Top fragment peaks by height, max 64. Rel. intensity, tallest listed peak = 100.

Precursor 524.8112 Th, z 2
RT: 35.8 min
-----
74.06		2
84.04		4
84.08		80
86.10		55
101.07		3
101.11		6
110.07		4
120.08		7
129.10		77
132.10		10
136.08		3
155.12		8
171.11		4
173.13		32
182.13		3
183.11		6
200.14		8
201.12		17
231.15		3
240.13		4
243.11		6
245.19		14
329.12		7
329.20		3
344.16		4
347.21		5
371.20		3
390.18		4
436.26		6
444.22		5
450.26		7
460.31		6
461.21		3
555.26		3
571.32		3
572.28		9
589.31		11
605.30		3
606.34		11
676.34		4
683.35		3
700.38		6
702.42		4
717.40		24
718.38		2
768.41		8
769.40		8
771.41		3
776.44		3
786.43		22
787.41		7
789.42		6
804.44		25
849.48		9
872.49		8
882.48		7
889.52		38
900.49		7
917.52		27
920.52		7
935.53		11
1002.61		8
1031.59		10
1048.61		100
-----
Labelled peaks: 84.04 [imm(Q-17)] | 84.08 [imm(K-17)] | 86.10 [imm(L/I)] | 101.07 [imm(Q)] | 101.11 [a1] | 120.08 [imm(F)] | 132.10 [y1] | 182.13 [b2-18] | 183.11 [b2-17] | 200.14 [b2] | 245.19 [y2] | 329.20 [b3-18] | 347.21 [b3] | 371.20 [internal NQK] | 390.18 [internal FNQ] | 444.22 [b4-17] | 450.26 [b8-18^2] | 460.31 [y4] | 461.21 [internal AFNQ] | 572.28 [b5-17] | 589.31 [b5] | 700.38 [b6-17] | 702.42 [y6] | 717.40 [b6] | 776.44 [a7] | 786.43 [b7-18] | 787.41 [b7-17] | 804.44 [b7] | 849.48 [y7] | 889.52 [a8] | 900.49 [b8-17] | 917.52 [b8] | 920.52 [y8] | 1048.61 [precursor]
Potential peptides:
#1 KAFNQKSIL (confident)
Elemental formula: C48H81N13O13
Precursor mass error: +0.2 ppm
Intensity explained: 66%
Cleavages seen: 7 of 8
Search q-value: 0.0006
Precursor neutral mass: 1047.608 Da

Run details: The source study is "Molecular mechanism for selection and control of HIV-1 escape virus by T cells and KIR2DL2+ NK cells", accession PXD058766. Species listed for the study: Homo sapiens and Human immunodeficiency virus 1. The analysis was done without digesting the sample with a protease. The instrument was Q Exactive HF.